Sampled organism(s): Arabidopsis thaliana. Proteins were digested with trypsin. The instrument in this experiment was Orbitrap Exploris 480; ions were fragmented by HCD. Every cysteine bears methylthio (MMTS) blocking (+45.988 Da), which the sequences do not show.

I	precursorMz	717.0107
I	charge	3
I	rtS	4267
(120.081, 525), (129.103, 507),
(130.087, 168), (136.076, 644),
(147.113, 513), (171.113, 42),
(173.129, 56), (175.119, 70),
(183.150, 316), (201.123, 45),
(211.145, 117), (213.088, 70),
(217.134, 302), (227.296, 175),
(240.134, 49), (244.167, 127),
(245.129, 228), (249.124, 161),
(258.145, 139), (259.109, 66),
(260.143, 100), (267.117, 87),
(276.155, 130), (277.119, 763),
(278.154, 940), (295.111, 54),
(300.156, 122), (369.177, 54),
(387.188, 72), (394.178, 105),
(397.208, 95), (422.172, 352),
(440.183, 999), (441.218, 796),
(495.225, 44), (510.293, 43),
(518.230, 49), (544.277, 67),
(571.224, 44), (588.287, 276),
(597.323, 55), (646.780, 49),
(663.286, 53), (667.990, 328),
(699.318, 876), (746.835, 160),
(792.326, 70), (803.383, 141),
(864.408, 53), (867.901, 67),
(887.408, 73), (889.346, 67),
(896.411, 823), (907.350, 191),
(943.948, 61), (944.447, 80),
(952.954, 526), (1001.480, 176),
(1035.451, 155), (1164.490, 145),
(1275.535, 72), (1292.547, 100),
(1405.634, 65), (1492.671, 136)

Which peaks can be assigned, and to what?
{"Imm-F": 120.081, "y1-H2O": 129.103, "y1-NH3": 130.087, "y1": 147.113, "a2": 217.134, "b2": 245.129, "y2-H2O": 258.145, "y4-NH3++": 259.109, "y2": 276.155, "internal LGE": 300.156, "y3-H2O": 387.188, "internal PLGE": 397.208, "internal PLGEI": 510.293, "y8++": 518.230, "b5": 544.277, "internal PLGEIS": 597.323, "y10++": 646.780, "y5": 663.286, "y17+++": 667.990, "y12++": 746.835, "y6": 792.326, "y13++": 803.383, "b15-NH3++": 864.408, "y14++": 867.901, "y15-H2O++": 887.408, "y7-H2O": 889.346, "y15++": 896.411, "y7": 907.350, "y16-H2O++": 943.948, "y16-NH3++": 944.447, "y16++": 952.954, "y17++": 1001.480, "y8": 1035.451, "y9": 1164.490, "y10-NH3": 1275.535, "y10": 1292.547, "y11": 1405.634, "y12": 1492.671}

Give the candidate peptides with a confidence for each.
FPLGEISLQEKDEEEEEK (confidence 99%)